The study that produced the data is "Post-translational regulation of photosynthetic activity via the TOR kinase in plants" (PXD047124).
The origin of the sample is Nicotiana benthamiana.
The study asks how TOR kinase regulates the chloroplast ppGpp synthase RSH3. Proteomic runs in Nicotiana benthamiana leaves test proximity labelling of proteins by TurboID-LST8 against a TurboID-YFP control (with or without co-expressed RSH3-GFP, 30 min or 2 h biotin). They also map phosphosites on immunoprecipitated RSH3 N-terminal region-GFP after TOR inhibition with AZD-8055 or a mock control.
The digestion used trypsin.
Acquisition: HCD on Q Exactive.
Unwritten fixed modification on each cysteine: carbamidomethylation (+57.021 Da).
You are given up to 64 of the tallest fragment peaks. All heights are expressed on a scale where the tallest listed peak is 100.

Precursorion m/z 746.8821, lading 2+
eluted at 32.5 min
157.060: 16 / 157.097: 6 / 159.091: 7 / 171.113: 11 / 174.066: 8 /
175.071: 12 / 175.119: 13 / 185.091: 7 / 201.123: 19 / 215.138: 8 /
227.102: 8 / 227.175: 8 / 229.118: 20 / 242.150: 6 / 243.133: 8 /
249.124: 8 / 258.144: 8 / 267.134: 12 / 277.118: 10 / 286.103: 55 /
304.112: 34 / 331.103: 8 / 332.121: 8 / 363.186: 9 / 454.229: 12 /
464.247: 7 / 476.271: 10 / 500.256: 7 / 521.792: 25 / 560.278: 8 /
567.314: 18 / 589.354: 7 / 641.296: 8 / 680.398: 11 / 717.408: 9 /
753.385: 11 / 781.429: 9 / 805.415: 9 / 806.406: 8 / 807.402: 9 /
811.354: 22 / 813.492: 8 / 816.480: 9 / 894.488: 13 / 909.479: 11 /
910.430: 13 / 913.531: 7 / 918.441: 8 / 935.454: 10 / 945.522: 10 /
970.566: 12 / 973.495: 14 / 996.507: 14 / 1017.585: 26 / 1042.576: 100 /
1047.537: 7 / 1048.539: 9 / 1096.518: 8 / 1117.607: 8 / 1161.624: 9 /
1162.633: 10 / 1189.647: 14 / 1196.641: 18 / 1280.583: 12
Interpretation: SSEFPEVQIITDK, 0.99
Chemical formula: C66H105N15O24 | Monoisotopic mass: 1491.7457 Da | Mass error: +2.6 ppm | Share of listed intensity explained: 41% | Cleavages seen: 9 of 12 | Order not shown by the fragments: T11-K13
Labelled peaks: 157.060: b2-H2O, 175.071: b2, 286.103: b3-H2O, 304.112: b3, 363.186: y3, 454.229: internal PEVQ, 476.271: y4, 521.792: y9^2, 567.314: internal PEVQI, 589.354: y5, 680.398: internal PEVQII, 717.408: y6, 816.480: y7, 945.522: y8, 1042.576: y9, 1189.647: y10